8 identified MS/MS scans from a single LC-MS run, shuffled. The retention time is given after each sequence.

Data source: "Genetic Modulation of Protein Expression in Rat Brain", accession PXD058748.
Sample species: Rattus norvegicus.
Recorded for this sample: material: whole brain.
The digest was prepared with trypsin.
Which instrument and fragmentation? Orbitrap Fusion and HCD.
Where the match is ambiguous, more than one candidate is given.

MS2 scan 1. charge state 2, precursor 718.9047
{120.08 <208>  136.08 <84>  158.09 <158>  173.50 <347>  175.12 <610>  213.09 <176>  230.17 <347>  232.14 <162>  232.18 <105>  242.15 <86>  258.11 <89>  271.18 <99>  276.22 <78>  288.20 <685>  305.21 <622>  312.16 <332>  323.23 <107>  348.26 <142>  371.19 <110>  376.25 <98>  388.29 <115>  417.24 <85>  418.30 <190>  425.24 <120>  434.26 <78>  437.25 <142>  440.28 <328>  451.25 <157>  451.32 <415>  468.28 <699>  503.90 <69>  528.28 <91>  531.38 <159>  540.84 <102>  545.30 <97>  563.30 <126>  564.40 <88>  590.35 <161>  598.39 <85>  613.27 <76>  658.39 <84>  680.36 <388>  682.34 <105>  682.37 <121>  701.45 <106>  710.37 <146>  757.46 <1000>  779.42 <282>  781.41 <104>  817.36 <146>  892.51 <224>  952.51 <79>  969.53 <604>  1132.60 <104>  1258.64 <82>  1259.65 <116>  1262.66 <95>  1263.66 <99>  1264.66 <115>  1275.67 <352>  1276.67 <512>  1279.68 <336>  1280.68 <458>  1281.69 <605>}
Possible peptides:
1) [TMTpro]-YPDVIQELR - 0.99
Marked peaks: 757.46 y6 | 468.28 b1 | 288.20 y2 | 305.21 whole tag | 175.12 y1 | 969.53 y8 | 680.36 b3 | 312.16 int PDV | 440.28 a1 | 779.42 b4 | 892.51 b5 | 158.09 y1-NH3 | 425.24 int PDVI | 371.19 int IQE | 682.34 int PDVIQE | 271.18 y2-NH3 | 545.30 y4 | 528.28 y4-NH3 | 417.24 y3 | 658.39 y5 | 136.08 immonium Y | 952.51 y8-NH3
RT (min): 66.5

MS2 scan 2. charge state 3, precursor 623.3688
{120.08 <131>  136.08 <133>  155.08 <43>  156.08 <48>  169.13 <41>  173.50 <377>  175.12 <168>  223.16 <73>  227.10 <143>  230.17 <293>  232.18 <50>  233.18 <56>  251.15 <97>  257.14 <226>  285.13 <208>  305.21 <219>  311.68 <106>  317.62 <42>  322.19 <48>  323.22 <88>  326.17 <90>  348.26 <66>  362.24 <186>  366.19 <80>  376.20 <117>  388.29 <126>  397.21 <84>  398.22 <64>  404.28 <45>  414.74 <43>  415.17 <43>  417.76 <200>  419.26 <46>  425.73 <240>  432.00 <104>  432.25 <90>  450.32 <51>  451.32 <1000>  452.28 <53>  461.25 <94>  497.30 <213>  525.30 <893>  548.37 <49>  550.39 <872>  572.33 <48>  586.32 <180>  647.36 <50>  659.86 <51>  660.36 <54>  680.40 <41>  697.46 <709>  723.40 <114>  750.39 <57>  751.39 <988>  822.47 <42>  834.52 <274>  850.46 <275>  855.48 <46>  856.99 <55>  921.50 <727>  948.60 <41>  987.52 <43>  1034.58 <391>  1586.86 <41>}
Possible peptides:
1) [TMTpro]-GYPEVALHFVK[TMTpro] - 0.99
Marked peaks: 451.32 y1 | 751.39 b4 | 525.30 b2 | 550.39 y2 | 921.50 b6 | 697.46 y3 | 1034.58 b7 | 850.46 b5 | 834.52 y4 | 257.14 int HF-CO | 305.21 whole tag | 497.30 a2 | 285.13 int HF | 417.76 y4++ | 362.24 b1 | 586.32 b8++ | 227.10 int PE | 136.08 immonium Y | 120.08 immonium F | 723.40 a4 | 251.15 int LH | 326.17 int PEV | 397.21 int PEVA | 223.16 int LH-CO | 398.22 int LHF | 660.36 b9++ M+1 | 659.86 b9++ | 322.19 int ALH | 822.47 a5
RT (min): 73.5

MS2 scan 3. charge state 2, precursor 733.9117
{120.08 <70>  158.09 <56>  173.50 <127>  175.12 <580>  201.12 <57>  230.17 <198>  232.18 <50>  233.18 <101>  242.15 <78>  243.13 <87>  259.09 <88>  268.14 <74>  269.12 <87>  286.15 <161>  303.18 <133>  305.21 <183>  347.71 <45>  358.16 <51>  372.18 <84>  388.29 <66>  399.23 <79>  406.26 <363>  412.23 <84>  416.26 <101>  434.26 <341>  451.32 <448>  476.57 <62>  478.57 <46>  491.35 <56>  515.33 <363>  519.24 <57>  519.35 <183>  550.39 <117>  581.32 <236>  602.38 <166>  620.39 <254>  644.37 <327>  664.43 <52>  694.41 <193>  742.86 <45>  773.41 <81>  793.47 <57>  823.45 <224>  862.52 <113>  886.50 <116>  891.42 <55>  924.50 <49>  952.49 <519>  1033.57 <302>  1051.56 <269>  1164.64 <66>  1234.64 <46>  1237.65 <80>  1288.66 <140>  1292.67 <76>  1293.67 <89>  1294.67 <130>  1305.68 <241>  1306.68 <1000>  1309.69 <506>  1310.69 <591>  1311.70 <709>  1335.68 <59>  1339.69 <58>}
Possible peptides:
1) [TMTpro]-EFLEEVIQR - 0.99
Marked peaks: 175.12 y1 | 952.49 b5 | 406.26 a1 | 515.33 y4 | 434.26 b1 | 644.37 y5 | 1033.57 y8 | 1051.56 b6 | 581.32 b2 | 823.45 b4 | 694.41 b3 | 305.21 whole tag | 286.15 y2-NH3 | 303.18 y2 | 886.50 y7 | 416.26 y3 | 372.18 int LEE | 773.41 y6 | 399.23 y3-NH3 | 120.08 immonium F | 1164.64 b7 | 519.24 int FLEE | 158.09 y1-NH3 | 358.16 int EEV | 924.50 a5
RT (min): 76.4

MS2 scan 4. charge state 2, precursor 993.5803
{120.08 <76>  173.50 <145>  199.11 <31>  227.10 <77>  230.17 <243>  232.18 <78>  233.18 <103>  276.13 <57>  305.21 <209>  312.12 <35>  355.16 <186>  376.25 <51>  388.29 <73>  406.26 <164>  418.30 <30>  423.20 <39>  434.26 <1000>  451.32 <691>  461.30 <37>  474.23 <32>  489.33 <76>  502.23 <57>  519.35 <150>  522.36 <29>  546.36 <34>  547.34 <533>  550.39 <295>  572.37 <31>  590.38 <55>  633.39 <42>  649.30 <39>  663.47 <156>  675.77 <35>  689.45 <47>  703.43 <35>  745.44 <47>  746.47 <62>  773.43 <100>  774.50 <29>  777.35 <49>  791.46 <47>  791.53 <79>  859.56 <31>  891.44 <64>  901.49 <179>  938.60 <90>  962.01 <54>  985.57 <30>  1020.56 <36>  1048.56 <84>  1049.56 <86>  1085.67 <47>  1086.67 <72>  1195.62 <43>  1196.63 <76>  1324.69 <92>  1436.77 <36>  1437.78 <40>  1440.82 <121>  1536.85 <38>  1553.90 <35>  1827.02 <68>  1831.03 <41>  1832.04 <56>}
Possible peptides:
1) [TMTpro]-ELPEQFFQLVK[TMTpro] - 0.99
Marked peaks: 434.26 b1 | 451.32 y1 | 547.34 b2 | 550.39 y2 | 305.21 whole tag | 355.16 int PEQ | 901.49 b5 | 406.26 a1 | 663.47 y3 | 519.35 a2 | 773.43 b4 | 938.60 y5 | 1049.56 b6 M+1 | 1048.56 b6 | 791.53 y4 | 227.10 int PE | 120.08 immonium F | 276.13 int QF | 502.23 int PEQF | 777.35 int PEQFFQ | 1085.67 y6 | 745.44 a4 | 1195.62 b7 | 1437.78 b9 M+1 | 423.20 int QFF | 649.30 int PEQFF | 1020.56 a6 | 1436.77 b9 | 199.11 int PE-CO | 774.50 y4-NH3
RT (min): 94.5

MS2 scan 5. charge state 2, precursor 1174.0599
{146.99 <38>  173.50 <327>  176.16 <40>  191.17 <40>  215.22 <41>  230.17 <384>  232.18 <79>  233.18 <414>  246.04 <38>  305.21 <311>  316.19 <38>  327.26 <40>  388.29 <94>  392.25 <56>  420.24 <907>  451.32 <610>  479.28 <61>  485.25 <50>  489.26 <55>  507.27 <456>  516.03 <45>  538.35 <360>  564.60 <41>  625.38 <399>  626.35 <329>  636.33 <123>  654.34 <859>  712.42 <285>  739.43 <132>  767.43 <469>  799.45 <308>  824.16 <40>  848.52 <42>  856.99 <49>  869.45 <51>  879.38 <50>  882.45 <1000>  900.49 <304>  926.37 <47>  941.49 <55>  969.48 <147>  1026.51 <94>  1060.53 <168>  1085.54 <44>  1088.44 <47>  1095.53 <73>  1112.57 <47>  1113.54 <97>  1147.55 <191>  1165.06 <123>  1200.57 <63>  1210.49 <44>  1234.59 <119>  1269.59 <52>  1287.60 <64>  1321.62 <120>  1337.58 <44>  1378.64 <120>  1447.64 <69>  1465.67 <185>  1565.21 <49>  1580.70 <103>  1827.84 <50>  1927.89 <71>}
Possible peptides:
1) [TMTpro]-DSFIDSGSSSC[Carbamidomethyl]TSSSSK[TMTpro] - 0.99
Marked peaks: 882.45 b5 | 420.24 b1 | 654.34 b3 | 451.32 y1 | 767.43 b4 | 507.27 b2 | 625.38 y3 | 538.35 y2 | 626.35 a3 | 305.21 whole tag | 799.45 y5 | 900.49 y6 | 712.42 y4 | 1147.55 y8 | 1465.67 y12 | 1060.53 y7 | 969.48 b6 | 739.43 a4 | 636.33 b3-H2O | 1165.06 precursor-H2O++ | 1378.64 y11 | 1321.62 y10 | 1234.59 y9 | 1580.70 y13 | 1113.54 b8 | 1026.51 b7 | 1095.53 b8-H2O | 1927.89 y16 | 1447.64 b11 | 1287.60 b10 | 1200.57 b9 | 479.28 a2 | 392.25 a1 | 941.49 a6 | 489.26 b2-H2O | 1269.59 b10-H2O | 1085.54 a8
RT (min): 33.7

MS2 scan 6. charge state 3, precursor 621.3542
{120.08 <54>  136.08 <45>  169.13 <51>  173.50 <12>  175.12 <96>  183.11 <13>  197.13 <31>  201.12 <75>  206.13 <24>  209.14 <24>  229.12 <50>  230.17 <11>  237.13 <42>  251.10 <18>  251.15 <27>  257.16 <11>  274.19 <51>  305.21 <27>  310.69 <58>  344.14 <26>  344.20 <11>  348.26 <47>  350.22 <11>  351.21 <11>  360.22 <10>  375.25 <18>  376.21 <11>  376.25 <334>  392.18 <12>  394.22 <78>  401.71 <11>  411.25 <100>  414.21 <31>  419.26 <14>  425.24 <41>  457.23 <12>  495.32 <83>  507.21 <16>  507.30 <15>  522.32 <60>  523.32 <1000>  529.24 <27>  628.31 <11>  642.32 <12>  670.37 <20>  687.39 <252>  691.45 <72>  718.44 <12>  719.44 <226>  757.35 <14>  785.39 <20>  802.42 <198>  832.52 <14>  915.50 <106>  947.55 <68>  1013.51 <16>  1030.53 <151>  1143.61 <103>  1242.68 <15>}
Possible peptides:
1) [TMTpro]-AFPVLDIDYLHVR - 0.99
Marked peaks: 523.32 b2 | 376.25 b1 | 687.39 y5 | 719.44 b4 | 802.42 y6 | 1030.53 y8 | 915.50 y7 | 1143.61 y9 | 411.25 y3 | 175.12 y1 | 495.32 a2 | 394.22 y3-NH3 | 201.12 int LD-CO | 691.45 a4 | 947.55 b6 | 120.08 immonium F | 169.13 int PV-CO | 274.19 y2 | 229.12 int LD | 348.26 a1 | 136.08 immonium Y | 237.13 int HV | 425.24 int PVLD | 197.13 int PV | 414.21 int YLH | 305.21 whole tag | 251.15 int LH | 529.24 int DYLH | 344.14 int DID | 206.13 y3++ | 209.14 int HV-CO | 670.37 y11++ | 785.39 y6-NH3 | 507.21 int DIDY | 1013.51 y8-NH3 | 507.30 y4-NH3 | 1242.68 y10 | 832.52 b5 | 457.23 int LDID | 392.18 int IDY | 350.22 int LHV | 344.20 y5++ | 257.16 y2-NH3 | 401.71 y6++
RT (min): 91.4

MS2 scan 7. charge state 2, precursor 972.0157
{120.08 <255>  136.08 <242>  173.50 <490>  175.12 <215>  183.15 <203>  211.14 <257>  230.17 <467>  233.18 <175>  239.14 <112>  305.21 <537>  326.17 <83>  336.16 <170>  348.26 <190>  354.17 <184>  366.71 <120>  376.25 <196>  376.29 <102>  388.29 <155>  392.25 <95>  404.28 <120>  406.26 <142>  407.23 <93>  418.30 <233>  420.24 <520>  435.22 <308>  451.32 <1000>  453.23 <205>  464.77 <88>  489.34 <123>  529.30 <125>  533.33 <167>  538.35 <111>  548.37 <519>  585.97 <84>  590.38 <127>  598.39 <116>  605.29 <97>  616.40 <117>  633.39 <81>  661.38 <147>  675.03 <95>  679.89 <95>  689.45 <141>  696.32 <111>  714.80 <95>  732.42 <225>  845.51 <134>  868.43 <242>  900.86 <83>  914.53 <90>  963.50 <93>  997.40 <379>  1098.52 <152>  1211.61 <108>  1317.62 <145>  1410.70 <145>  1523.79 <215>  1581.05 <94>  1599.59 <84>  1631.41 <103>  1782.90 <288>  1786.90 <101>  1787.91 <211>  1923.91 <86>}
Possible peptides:
1) [TMTpro]-DLQALTEAMYTNLR - 0.99
Marked peaks: 305.21 whole tag | 420.24 b1 | 868.43 y7 | 136.08 immonium Y | 732.42 b4 | 1523.79 y13 | 175.12 y1 | 533.33 b2 | 1098.52 y9 | 661.38 b3 | 1410.70 y12 | 845.51 b5 | 1211.61 y10 | 392.25 a1 | 963.50 precursor-NH3++ | 633.39 a3
RT (min): 93.3

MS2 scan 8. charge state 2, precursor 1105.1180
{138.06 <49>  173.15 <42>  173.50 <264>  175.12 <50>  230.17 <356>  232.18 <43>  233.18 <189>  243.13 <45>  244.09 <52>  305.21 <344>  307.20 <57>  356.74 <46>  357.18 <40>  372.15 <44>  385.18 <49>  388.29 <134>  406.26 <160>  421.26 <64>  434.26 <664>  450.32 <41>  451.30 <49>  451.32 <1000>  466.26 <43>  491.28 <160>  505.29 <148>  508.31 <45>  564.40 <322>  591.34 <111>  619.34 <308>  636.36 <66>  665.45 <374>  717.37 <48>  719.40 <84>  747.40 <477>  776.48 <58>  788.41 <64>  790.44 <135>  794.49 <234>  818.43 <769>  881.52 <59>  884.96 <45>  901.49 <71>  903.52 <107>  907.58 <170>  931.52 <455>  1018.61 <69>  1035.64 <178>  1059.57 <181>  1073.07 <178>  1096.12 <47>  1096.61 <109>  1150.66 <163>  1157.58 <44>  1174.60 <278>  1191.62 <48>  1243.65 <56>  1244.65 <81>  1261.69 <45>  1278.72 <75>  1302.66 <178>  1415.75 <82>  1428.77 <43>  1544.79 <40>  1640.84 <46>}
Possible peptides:
1) [TMTpro]-EGQQAIQDQLETLK[TMTpro] - 0.99
Marked peaks: 451.32 y1 | 818.43 b5 | 434.26 b1 | 747.40 b4 | 931.52 b6 | 665.45 y3 | 305.21 whole tag | 564.40 y2 | 619.34 b3 | 1174.60 b8 | 794.49 y4 | 1059.57 b7 | 1035.64 y6 | 1302.66 b9 | 907.58 y5 | 1150.66 y7 | 406.26 a1 | 491.28 b2 | 790.44 a5 | 591.34 a3 | 1096.61 precursor-NH3++ | 903.52 a6 | 719.40 a4 | 1415.75 b10 | 1278.72 y8 | 1018.61 y6-NH3 | 776.48 y4-H2O | 244.09 int QD | 385.18 int GQQA | 1096.12 precursor-H2O++ | 1261.69 y8-NH3 | 243.13 int LE | 372.15 int QDQ | 1157.58 b8-NH3 | 357.18 int IQD | 1544.79 b11
RT (min): 69.1